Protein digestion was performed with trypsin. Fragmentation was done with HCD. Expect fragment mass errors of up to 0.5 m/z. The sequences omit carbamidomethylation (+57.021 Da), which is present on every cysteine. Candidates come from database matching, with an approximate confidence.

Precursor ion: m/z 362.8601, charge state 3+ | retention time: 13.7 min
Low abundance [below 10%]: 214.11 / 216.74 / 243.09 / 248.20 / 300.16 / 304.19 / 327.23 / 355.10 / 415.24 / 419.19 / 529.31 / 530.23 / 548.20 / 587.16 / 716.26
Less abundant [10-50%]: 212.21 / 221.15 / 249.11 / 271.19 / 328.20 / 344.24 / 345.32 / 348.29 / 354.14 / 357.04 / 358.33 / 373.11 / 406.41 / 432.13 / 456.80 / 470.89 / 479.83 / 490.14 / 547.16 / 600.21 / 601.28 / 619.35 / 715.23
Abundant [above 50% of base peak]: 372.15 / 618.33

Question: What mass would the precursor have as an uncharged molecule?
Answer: It comes to 1085.558 Da, via (m/z − 1.00728) × 3.

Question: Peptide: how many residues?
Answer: Length: 10 residues.

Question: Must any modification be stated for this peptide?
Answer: No reportable modification.

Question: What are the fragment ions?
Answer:
432.13,y3
216.74,y3++
547.16,y4
618.33,y5
715.23,y6
358.33,y6++
214.11,b2
372.15,b4
328.20,b7++
406.41,b8++
470.89,b9++
415.24,y3-NH3
530.23,y4-NH3
354.14,b4-H2O
243.09,a3
357.04,parent-H2O+++
373.11,b4 13C
548.20,y4 13C
619.35,y5 13C
716.26,y6 13C

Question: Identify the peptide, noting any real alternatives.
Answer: RGGTPADREK
Posterior probability: 0.99

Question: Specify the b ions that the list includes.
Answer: b2, b4, b7, b8 and b9.

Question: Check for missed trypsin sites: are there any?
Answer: Total missed: 2 (after R1 and R8).